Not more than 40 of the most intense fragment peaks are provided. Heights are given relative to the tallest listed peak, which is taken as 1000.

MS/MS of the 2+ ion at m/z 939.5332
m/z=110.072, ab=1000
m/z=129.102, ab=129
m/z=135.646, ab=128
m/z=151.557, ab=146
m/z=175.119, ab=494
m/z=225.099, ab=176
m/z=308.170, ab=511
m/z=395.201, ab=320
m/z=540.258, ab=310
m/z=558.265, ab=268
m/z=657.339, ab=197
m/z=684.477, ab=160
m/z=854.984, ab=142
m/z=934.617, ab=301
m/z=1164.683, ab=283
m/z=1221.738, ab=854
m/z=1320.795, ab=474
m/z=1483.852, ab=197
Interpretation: LGHSYVGTEHILLGLIR (confidence 0.90)
Mods: none
Monoisotopic mass: 1877.0523 Da
Error: -0.3 ppm
Share of listed intensity explained: 86%
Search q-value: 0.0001
From protein: Negative regulator of genetic competence ClpC/MecB (clpC, P37571)
Protein positions: 98-114
Taxon: Bacillus subtilis
Stretches of unproven order: L1-H3, G7-E9, H10-I11, L12-I16
What each peak is: 110.072 is imm H; 175.119 is y1; 225.099 is int(HS); 308.170 is b3; 395.201 is b4; 540.258 is b5-H2O; 558.265 is b5; 657.339 is b6; 684.477 is y6; 934.617 is y8; 1221.738 is y11; 1320.795 is y12; 1483.852 is y13

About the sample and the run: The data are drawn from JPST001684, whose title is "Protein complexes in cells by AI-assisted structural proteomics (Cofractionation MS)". Sample species: Bacillus subtilis subsp. subtilis str. 168. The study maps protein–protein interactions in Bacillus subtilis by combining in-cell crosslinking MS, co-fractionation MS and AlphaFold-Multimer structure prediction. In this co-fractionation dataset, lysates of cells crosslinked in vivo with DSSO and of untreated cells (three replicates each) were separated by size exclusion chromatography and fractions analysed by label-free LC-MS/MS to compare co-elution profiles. Sample details: strain: 168. Enzymatic digestion was performed using trypsin. Recorded on Q Exactive.